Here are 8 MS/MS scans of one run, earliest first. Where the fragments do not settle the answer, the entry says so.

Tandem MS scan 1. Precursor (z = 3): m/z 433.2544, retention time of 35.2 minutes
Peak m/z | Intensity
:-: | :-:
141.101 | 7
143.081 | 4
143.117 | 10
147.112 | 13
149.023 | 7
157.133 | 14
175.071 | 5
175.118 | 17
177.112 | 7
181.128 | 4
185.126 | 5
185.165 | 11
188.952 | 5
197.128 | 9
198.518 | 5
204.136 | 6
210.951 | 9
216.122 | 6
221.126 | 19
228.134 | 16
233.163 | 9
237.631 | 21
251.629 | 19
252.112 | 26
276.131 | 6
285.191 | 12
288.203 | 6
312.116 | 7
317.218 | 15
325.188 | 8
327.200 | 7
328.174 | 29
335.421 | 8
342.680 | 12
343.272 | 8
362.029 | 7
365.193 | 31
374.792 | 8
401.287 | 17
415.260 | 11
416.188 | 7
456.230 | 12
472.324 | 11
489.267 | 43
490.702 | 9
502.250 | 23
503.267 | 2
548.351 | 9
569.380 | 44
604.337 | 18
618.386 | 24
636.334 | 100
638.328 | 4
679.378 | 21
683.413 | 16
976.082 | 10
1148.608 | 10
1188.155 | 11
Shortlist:
#1 HNLHLNPALIR - firm
Mods: none
Calculated monoisotopic mass: 1296.7415 Da
Matched intensity: 28%
Annotation: {"569.380": "y5", "365.193": "b3", "252.112": "b2", "502.250": "b4", "251.629": "b4++", "175.118": "y1", "401.287": "y3", "683.413": "y6", "285.191": "y5++", "472.324": "y4", "325.188": "internal-LNP", "288.203": "y2"}

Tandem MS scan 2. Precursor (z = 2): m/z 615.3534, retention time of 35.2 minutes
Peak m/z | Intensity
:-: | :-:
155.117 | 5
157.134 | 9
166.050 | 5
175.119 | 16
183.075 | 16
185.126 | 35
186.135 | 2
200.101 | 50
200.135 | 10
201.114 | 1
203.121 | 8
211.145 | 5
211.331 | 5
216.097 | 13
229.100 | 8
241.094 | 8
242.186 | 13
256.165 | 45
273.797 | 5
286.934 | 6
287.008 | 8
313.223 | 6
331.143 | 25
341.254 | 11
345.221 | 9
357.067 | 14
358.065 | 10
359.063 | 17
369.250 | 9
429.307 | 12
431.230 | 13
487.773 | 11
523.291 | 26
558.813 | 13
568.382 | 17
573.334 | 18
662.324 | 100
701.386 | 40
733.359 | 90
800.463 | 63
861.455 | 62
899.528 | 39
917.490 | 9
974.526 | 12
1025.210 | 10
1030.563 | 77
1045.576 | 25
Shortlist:
#1 IAALKAPGFGER - firm
Mods: none
Calculated monoisotopic mass: 1228.6928 Da
Matched intensity: 51%
Annotation: {"662.324": "y6", "733.359": "y7", "861.455": "y8", "256.165": "b3", "185.126": "b2", "523.291": "y10++", "1045.576": "y10", "568.382": "b6", "175.119": "y1", "558.813": "y11++", "431.230": "y8++", "242.186": "internal-LK", "974.526": "y9", "341.254": "a4", "487.773": "y9++", "157.134": "a2", "369.250": "b4", "313.223": "internal-ALK"}

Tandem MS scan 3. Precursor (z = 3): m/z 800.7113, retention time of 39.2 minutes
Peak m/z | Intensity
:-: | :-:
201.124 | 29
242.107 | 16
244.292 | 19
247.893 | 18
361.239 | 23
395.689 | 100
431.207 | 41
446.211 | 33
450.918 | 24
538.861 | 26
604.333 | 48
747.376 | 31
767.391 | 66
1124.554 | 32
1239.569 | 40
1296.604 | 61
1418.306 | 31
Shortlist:
#1 TAPDGSPPPAAAAGDEDIYSIDAAK - tentative
Annotation: {"767.391": "y7", "1296.604": "y12", "604.333": "y6", "1239.569": "y11", "1124.554": "y10", "201.124": "y2-NH3"}

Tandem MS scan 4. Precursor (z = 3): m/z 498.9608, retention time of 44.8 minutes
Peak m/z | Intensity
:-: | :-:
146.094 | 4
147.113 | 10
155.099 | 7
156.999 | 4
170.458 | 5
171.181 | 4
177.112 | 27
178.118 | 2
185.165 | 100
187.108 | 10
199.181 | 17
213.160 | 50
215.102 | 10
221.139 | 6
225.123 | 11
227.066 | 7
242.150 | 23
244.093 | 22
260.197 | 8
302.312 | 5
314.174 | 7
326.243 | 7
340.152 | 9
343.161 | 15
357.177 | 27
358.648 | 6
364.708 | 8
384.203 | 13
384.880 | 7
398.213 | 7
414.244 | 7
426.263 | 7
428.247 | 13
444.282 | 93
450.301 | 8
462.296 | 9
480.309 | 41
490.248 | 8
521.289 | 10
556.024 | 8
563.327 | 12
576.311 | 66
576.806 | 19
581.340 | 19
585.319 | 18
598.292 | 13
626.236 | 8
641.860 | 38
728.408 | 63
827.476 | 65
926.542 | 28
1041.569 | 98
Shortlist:
#1 VLLQDVVFHPSLK - firm
Mods: none
Calculated monoisotopic mass: 1493.8606 Da
Matched intensity: 77%
Annotation: {"185.165": "a2", "1041.569": "y9", "444.282": "y4", "576.311": "y10-H2O++", "827.476": "y7", "728.408": "y6", "213.160": "b2", "641.860": "y11++", "926.542": "y8", "357.177": "internal-LQD", "242.150": "internal-LQ", "244.093": "internal-QD", "581.340": "y5", "576.806": "y10-NH3++", "585.319": "y10++", "343.161": "internal-QDV", "384.203": "internal-VFH", "563.327": "y5-H2O", "521.289": "y9++", "215.102": "internal-DV", "187.108": "internal-DV-CO", "147.113": "y1", "260.197": "y2", "364.708": "y6++", "414.244": "y7++", "326.243": "b3"}

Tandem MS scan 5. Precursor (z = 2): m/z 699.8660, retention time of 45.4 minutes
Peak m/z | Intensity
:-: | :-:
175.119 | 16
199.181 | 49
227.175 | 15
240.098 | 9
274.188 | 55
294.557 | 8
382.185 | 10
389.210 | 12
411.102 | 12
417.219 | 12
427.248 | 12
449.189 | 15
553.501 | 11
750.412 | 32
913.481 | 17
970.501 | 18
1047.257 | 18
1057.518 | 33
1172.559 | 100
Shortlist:
#1 LLDSGYTFLDVR - firm
Mods: none
Calculated monoisotopic mass: 1397.7191 Da
Matched intensity: 76%
Annotation: {"1172.559": "y10", "274.188": "y2", "199.181": "a2", "1057.518": "y9", "750.412": "y6", "970.501": "y8", "913.481": "y7", "175.119": "y1", "227.175": "b2", "389.210": "y3"}

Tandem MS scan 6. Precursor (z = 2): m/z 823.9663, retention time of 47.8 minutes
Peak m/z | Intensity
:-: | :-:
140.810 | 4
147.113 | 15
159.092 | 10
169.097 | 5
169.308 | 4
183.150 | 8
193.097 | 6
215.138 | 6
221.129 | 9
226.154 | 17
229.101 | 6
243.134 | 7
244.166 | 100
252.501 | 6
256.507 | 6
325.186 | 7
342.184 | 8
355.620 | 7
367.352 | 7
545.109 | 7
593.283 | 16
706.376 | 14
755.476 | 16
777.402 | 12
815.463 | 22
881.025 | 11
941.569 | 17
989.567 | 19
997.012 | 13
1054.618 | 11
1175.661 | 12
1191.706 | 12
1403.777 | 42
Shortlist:
#1 MPLNHLALVSVLDPK - firm
Mods: none
Calculated monoisotopic mass: 1645.9225 Da
Matched intensity: 69%
Annotation: {"244.166": "y2", "1403.777": "b13", "815.463": "precursor-NH3++", "989.567": "b9", "226.154": "y2-H2O", "941.569": "y9", "593.283": "b5", "147.113": "y1", "706.376": "b6", "1175.661": "b11", "777.402": "b7", "1191.706": "y11", "342.184": "b3", "325.186": "internal-PLN", "229.101": "b2"}

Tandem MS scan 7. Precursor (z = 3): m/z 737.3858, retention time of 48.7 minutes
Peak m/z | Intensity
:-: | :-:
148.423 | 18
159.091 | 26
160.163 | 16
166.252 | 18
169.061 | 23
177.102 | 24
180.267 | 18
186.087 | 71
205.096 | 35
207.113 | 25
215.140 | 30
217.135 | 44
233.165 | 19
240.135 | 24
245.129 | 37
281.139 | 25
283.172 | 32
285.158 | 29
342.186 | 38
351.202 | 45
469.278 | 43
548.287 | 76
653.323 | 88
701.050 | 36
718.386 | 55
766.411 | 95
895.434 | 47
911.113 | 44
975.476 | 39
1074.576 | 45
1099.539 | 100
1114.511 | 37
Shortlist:
#1 GQVALITGGGSGIGFEISSQFGK - good
Mods: none
Calculated monoisotopic mass: 2209.1379 Da
Matched intensity: 52%
Annotation: {"1099.539": "y10", "766.411": "y7", "653.323": "y6", "548.287": "y5-H2O", "186.087": "b2", "351.202": "y3", "469.278": "b5", "205.096": "internal-GF", "215.140": "internal-IT", "285.158": "b3", "177.102": "internal-GF-CO", "240.135": "y4++", "169.061": "b2-NH3"}

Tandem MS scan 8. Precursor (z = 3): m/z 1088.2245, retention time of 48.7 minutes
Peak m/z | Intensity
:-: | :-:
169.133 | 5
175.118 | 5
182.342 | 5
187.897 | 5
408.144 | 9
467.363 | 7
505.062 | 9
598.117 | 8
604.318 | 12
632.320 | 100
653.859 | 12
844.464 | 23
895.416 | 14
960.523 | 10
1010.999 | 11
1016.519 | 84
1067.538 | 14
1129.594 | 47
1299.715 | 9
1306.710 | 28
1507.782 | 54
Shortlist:
#1 LPRPTTEDTPVVSNPTEEGLLGDIVPQTMR - good
Mods: none
Calculated monoisotopic mass: 3261.6551 Da
Matched intensity: 85%
Annotation: {"632.320": "y5", "1016.519": "y9", "1507.782": "b14", "1129.594": "y10", "1306.710": "b12", "844.464": "y7", "1067.538": "b20++", "653.859": "b12++", "604.318": "b11++", "1010.999": "b19++", "1299.715": "y12", "175.118": "y1"}

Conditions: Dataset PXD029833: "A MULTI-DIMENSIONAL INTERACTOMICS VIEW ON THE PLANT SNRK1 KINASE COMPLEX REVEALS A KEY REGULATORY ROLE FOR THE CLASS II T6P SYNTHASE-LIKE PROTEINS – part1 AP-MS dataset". The biological source of the sample is Arabidopsis thaliana. The digesting enzyme was trypsin.